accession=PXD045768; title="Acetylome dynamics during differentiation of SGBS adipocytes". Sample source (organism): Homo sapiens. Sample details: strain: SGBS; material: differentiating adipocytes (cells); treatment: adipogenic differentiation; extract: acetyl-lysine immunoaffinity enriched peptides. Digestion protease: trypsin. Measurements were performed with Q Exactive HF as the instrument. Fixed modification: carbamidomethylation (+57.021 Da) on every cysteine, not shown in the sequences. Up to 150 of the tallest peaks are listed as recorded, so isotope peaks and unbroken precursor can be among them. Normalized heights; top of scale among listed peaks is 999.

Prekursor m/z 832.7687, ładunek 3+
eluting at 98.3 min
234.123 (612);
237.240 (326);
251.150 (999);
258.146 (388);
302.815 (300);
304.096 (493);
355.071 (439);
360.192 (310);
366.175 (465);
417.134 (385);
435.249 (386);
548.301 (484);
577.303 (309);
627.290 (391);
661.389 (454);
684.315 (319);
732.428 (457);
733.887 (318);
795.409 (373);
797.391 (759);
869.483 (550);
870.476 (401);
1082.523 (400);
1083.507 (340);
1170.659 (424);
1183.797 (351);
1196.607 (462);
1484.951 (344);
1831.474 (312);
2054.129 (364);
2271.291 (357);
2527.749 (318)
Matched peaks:
548.301 → y5
661.389 → y6 +I
732.428 → y7 +A
869.483 → y8 +H
435.249 → y8²⁺
1170.659 → y11 +TTV
251.150 → b2 +IH
366.175 → b3 +D
627.290 → b5 +NF
684.315 → b6 +G
797.391 → b7 +I
1082.523 → b10 +VEG
258.146 → y2-NH3
577.303 → y11-NH3²⁺
First choice: IHDNFGIVEGLMTTVHAITATQK
Assignment confidence: confident
Alternative assignments: none found
Formula: C110H178N30O34S
Precursor error: +0.0 ppm
Matched intensity: 50%
Backbone bonds with an ion: 11 of 22
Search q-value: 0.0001
Taxon: Homo sapiens
Specificity: one end was not made by the enzyme
Order taken from the database: I1-H2, N4-F5, V8-G10, L11-M12, T13-V15, T19-K23